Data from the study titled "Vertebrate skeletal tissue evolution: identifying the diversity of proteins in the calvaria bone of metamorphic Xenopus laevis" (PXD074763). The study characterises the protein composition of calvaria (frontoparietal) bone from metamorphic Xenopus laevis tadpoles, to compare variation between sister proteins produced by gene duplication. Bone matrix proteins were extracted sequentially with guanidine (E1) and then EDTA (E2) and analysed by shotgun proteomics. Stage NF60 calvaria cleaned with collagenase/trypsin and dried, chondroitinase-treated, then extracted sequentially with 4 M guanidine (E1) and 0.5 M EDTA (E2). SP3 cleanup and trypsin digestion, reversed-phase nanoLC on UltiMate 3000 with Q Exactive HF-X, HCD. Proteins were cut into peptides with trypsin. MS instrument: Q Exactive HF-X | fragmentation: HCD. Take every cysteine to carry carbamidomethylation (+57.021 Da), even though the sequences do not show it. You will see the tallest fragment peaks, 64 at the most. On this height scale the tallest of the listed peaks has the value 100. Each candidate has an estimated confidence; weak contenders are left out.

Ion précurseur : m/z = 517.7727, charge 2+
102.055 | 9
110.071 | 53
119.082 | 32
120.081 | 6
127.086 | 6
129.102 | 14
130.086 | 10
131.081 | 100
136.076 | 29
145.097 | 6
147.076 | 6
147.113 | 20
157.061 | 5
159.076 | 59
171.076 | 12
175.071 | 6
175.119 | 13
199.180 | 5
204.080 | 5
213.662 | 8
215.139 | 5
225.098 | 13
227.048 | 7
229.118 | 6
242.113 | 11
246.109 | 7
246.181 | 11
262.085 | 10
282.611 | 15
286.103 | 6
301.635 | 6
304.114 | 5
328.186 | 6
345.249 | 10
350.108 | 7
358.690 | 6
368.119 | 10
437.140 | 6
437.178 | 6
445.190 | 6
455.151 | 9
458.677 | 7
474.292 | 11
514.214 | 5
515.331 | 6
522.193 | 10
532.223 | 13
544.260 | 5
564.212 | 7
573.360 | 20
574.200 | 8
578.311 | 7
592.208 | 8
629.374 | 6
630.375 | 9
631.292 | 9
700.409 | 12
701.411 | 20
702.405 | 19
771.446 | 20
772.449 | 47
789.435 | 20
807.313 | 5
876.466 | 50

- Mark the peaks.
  [(102.06, "imm(E)"), (129.10, "y1-H2O"), (130.09, "y1-NH3"), (131.08, "a2"), (147.11, "y1"), (159.08, "b2"), (246.11, "b3"), (246.18, "y2"), (286.10, "internal-SSE-H2O"), (304.11, "internal-SSE"), (328.19, "internal-VEV"), (345.25, "y3"), (445.19, "internal-SEVE"), (474.29, "y4"), (573.36, "y5"), (702.41, "y6"), (789.44, "y7"), (876.47, "y8")]

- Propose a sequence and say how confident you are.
  SASSEVEVVK, confident

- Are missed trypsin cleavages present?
  Zero missed sites.